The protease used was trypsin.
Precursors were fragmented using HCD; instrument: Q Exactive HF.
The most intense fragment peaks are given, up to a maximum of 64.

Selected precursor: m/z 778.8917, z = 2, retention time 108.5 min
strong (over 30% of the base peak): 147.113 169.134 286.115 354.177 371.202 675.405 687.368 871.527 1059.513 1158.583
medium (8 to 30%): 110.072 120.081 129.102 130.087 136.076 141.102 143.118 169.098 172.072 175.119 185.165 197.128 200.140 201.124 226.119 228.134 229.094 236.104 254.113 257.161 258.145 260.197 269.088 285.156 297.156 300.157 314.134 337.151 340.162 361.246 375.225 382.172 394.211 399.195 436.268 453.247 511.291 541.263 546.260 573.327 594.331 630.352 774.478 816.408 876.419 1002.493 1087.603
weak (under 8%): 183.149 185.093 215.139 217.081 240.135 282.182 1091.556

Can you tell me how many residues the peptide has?
Number of residues: 16.

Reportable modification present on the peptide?
No.

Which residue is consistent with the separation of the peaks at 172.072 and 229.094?
The peaks are 57.022 apart, matching glycine (G) with residue mass 57.021.

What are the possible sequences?
NGGGIVGWEGGPTDLK
How sure: 0.99

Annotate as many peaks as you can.
b4 = 286.115, y10 = 1059.513, y11 = 1158.583, y7 = 687.368, a5 = 371.202, y1 = 147.113, y1-H2O = 129.102, b2 = 172.072, y2 = 260.197, b3 = 229.094, b5-NH3 = 382.172, y8 = 816.408, b4-NH3 = 269.088, b5 = 399.195, y5 = 573.327, y9 = 1002.493, y1-NH3 = 130.087, internal GGGI = 285.156, y6 = 630.352, internal GGI = 228.134, internal PTD = 314.134, y3 = 375.225, internal TD = 217.081

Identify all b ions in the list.
b2, b3, b4 and b5.